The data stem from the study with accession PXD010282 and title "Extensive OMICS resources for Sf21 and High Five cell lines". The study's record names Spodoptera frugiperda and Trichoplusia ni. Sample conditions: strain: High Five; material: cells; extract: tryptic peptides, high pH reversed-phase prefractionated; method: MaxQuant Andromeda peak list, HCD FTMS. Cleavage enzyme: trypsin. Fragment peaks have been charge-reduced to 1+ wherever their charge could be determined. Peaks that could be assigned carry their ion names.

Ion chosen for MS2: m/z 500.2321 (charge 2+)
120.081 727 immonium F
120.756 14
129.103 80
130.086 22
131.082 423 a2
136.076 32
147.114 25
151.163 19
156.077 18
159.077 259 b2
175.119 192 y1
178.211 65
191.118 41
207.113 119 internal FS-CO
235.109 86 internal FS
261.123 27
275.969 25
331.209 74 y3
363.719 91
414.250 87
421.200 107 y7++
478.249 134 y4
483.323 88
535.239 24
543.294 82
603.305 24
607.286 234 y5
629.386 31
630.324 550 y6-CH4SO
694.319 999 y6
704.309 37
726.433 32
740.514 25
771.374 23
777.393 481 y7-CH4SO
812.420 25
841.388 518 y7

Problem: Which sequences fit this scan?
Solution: SAFSEM(+15.99)GVR
Conf.: near certain

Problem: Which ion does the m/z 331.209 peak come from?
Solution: mz=331.209; ion=y3; description=the last 3 residues (GVR), charge 1+